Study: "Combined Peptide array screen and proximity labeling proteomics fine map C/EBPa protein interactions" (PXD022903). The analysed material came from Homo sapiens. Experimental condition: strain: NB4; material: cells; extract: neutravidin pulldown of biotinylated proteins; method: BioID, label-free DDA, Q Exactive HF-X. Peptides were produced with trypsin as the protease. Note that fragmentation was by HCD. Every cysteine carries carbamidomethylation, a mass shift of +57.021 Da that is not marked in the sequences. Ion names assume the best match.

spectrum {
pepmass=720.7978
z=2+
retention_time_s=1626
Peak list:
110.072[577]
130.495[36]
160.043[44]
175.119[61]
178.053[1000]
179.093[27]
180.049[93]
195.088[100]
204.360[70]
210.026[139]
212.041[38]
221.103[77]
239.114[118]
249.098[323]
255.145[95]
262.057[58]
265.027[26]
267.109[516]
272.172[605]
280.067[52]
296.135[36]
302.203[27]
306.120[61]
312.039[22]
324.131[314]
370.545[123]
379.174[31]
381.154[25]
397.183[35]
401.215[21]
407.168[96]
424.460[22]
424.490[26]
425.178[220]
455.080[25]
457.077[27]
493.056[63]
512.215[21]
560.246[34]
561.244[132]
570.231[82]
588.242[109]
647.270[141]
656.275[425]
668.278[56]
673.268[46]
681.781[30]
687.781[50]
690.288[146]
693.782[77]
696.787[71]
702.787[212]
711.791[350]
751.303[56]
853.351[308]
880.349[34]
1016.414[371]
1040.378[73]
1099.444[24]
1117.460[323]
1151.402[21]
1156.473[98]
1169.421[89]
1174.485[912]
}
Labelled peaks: y1 +R = 175.12, y2 +P = 272.17, y3 +E = 401.22, y4 +C = 561.24, y5 +E = 690.29, y6 +Y = 853.35, y7 +Y = 1016.41, y8 +T = 1117.46, y9 +G = 1174.49, y10^2 +H = 656.28, b2 +[+42.0106]-SH = 267.11, b3 +G = 324.13, b4 +T = 425.18, b5 +Y = 588.24, b6 +Y = 751.30, b7 +E = 880.35, b8 +C = 1040.38, b9 +E = 1169.42, y2-NH3 = 255.15, y5-NH3 = 673.27, y8-H2O = 1099.44, y9-H2O = 1156.47, y10-H2O^2 = 647.27, b2-H2O = 249.10, b3-H2O = 306.12, b4-H2O = 407.17, b5-H2O = 570.23, b9-H2O = 1151.40, a2 = 239.11, a3 = 296.14, a4 = 397.18, a5 = 560.25, parent-H2O^2 = 711.79, internal-HG = 195.09, imm(H) = 110.07
Candidate peptides: {"[+42.0106]-SHGTYYECEPR": "99%"}
Monoisotopic mass: 1439.5776 Da
Error: +2.4 ppm
Share of listed intensity explained: 73%
Bonds covered: 10 of 10
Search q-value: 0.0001